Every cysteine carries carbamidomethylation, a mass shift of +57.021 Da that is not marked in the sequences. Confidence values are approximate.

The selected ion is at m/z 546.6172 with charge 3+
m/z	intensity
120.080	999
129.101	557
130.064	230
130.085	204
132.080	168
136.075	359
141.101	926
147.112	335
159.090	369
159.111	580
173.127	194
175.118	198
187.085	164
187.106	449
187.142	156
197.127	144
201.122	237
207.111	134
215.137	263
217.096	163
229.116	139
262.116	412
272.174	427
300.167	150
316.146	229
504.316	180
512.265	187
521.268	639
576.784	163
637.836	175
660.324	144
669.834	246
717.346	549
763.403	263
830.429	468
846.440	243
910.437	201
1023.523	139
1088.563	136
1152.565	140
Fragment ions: 147.112 y1, 521.268 y5, 763.403 y7, 910.437 y8, 1023.523 y9, 512.265 y9(2+), 1152.565 y10, 576.784 y10(2+), 669.834 y12(2+), 300.167 b2, 129.101 y1-H2O, 130.085 y1-NH3, 846.440 y8-CH4SO, 1088.563 y10-CH4SO, 637.836 y12-CH4SO(2+), 272.174 a2, 316.146 internal-SVE, 136.075 immonium Y, 159.090 immonium W
Likeliest peptide: IWSVELM[+15.9949]NKPGGYK
ID confidence: 0.99
PTMs: oxidation on M7
Calculated monoisotopic mass: 1636.8283 Da
Backbone bonds with an ion: 7 of 13
Precursor neutral mass: 1636.830 Da

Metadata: Peptides were produced with trypsin as the protease. Data were collected with HCD fragmentation on Q Exactive Plus.